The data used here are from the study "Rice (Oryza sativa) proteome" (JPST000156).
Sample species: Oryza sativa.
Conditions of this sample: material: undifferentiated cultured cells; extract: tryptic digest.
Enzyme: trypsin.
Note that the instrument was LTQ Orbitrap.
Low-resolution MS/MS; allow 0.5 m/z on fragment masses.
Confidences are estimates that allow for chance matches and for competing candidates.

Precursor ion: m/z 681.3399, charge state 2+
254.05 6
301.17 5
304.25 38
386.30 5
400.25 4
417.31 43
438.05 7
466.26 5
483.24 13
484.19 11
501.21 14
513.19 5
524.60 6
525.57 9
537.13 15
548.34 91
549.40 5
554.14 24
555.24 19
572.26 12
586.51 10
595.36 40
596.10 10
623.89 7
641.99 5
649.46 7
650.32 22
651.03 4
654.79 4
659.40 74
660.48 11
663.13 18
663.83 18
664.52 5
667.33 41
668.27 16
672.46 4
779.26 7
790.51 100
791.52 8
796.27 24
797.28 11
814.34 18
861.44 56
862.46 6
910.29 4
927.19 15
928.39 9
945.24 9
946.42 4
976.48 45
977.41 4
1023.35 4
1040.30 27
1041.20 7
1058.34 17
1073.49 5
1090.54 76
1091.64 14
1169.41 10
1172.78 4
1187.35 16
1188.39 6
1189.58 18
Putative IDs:
  ATVNDALEMLER, 0.99
Molecular formula: C56H96N16O21S; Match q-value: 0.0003
Peak labels:
254.05 6 b3-H2O
301.17 5 n/a
304.25 38 y2
386.30 5 b4
400.25 4 y3-NH3
417.31 43 y3
438.05 7 n/a
466.26 5 n/a
483.24 13 b5-H2O
484.19 11 n/a
501.21 14 b5
513.19 5 n/a
524.60 6 n/a
525.57 9 n/a
537.13 15 n/a
548.34 91 y4
549.40 5 y4 isotope
554.14 24 b6-H2O
555.24 19 n/a
572.26 12 b6
586.51 10 y10-H2O 2+
595.36 40 y10 2+
596.10 10 n/a
623.89 7 n/a
641.99 5 n/a
649.46 7 n/a
650.32 22 n/a
651.03 4 n/a
654.79 4 n/a
659.40 74 n/a
660.48 11 n/a
663.13 18 n/a
663.83 18 n/a
664.52 5 n/a
667.33 41 b7-H2O
668.27 16 n/a
672.46 4 precursor-H2O 2+
779.26 7 n/a
790.51 100 y6
791.52 8 y6 isotope
796.27 24 b8-H2O
797.28 11 b8-H2O isotope
814.34 18 b8
861.44 56 y7
862.46 6 y7 isotope
910.29 4 n/a
927.19 15 n/a
928.39 9 n/a
945.24 9 b9
946.42 4 b9 isotope
976.48 45 y8
977.41 4 y8 isotope
1023.35 4 n/a
1040.30 27 n/a
1041.20 7 n/a
1058.34 17 b10
1073.49 5 y9-NH3
1090.54 76 y9
1091.64 14 y9 isotope
1169.41 10 b11-H2O
1172.78 4 n/a
1187.35 16 b11
1188.39 6 b11 isotope
1189.58 18 y10